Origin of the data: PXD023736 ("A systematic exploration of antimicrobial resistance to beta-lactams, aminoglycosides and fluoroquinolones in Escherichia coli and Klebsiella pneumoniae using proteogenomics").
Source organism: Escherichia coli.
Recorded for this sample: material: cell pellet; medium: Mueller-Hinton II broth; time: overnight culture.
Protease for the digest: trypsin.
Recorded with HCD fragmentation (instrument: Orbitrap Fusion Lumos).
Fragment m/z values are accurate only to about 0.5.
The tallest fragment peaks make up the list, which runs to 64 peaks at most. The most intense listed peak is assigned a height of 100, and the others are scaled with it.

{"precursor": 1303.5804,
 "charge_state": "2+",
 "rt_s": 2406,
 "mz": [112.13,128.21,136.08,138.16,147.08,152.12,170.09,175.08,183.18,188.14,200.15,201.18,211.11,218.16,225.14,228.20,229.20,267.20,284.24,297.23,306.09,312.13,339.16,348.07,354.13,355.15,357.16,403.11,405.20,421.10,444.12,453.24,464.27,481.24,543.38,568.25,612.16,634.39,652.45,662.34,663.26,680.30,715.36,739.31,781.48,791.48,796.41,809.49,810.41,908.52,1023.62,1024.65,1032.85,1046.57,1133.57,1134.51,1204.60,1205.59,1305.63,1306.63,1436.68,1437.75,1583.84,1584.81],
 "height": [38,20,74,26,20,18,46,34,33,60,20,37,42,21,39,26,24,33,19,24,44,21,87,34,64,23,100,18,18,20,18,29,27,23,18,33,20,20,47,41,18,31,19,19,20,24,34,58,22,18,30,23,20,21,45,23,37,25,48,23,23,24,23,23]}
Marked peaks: y1 at 175.08; y4 at 464.27; y6 at 652.45; y7 at 739.31; y8 at 796.41; y10 at 1046.57; y11 at 1133.57; y12 at 1204.60; y13 at 1305.63; y14 at 1436.68; y15 at 1583.84; y19++ at 1032.85; b3 at 357.16; b5 at 543.38; b6 at 680.30; b7 at 809.49; b8 at 908.52; b9 at 1023.62; y6-H2O at 634.39; b2-H2O at 211.11; b3-H2O at 339.16; b6-H2O at 662.34; b7-H2O at 791.48; a2 at 201.18; a7 at 781.48; immonium Y at 136.08; b7 isotope at 810.41; b9 isotope at 1024.65; y11 isotope at 1134.51; y12 isotope at 1205.59; y13 isotope at 1306.63; y14 isotope at 1437.75; y15 isotope at 1584.81
Likeliest peptide: EVQVSHEVDFMTASSYGSGMSTTR - near certain
PTMs: none; Elemental formula: C108H168N30O41S2; Calculated mass: 2605.1425 Da; Precursor error: +1.4 ppm; Explained intensity: 57%; Backbone bonds with an ion: 16 of 23; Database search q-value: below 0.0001; Source protein: Hypoxanthine phosphoribosyltransferase (hpt, P0A9M2); Protein positions: 55-78